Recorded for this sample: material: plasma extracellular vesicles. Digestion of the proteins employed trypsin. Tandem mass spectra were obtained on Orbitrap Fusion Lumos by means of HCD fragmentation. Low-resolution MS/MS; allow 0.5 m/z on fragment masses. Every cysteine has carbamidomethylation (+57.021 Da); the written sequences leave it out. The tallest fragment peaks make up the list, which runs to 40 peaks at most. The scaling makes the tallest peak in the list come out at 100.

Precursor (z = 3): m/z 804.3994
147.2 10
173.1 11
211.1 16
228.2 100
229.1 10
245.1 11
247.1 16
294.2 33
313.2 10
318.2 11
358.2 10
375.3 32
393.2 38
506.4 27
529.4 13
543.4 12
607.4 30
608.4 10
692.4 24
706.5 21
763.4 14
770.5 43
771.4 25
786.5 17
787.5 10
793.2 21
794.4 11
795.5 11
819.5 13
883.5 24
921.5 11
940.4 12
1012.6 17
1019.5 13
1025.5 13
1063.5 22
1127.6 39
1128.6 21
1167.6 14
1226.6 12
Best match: VQFPGYAGTYTVDELYTIVM(+15.99)K
Conf.: 0.99
Modified residues: oxidation on M20; Monoisotopic mass: 2410.1767 Da; Error: -0.1 ppm; Order taken from the database: V1-Q2, P4-G5, G8-T9, Y10-T11
Explained peaks:
228.2	b2+
770.5	y6+
1127.6	y9+
393.2	y3+
294.2	y2+
375.3	b3+
607.4	y5+
506.4	y4+
771.4	y6+ M+1
692.4	b6+
883.5	y7+
1128.6	y9+ M+1
1012.6	y8+
211.1	b2-NH3+
763.4	b7+
1167.6	b11-H2O+
529.4	b5+
1019.5	y18++
1226.6	y10+
921.5	b9+
608.4	y5+ M+1
358.2	b3-NH3+
147.2	y1+